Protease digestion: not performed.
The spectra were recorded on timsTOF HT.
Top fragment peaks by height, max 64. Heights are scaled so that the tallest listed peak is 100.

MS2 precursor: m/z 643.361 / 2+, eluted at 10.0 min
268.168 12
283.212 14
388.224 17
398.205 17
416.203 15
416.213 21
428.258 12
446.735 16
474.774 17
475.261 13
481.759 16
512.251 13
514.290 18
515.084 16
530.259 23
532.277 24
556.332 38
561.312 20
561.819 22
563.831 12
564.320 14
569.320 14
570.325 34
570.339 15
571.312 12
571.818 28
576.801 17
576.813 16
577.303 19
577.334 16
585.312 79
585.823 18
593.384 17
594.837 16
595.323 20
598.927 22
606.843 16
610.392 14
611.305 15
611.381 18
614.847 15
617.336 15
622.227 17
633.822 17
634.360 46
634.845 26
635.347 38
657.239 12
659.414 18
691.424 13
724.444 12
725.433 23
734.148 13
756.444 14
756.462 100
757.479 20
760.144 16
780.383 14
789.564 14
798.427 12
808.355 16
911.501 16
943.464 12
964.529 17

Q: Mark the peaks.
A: 398.21 (b4-H2O), 416.21 (b4), 512.25 (b5-H2O), 530.26 (b5), 561.31 (b11-H2O++), 561.82 (b11-NH3++), 564.32 (y10++), 570.33 (b11++), 610.39 (internal PGLKTI), 614.85 (y11++), 634.36 (parent-H2O++), 634.85 (parent-NH3++), 635.35 (parent-NH3++ iso1), 659.41 (y6), 756.46 (y7), 780.38 (b8-NH3)

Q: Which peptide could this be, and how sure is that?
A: GTKENPGLKTIQ
Confidence: high, 99%
Alternatives: none found

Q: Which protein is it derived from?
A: Peroxisomal sarcosine oxidase (Pipox, Q9D826), residues 96 to 107.

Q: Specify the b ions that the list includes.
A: b4, b5 and b11.

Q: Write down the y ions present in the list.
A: y6, y7, y10 and y11.

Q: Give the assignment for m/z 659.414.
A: The signal at m/z 659.414 is annotated y6: the last 6 residues (GLKTIQ), charge 1+.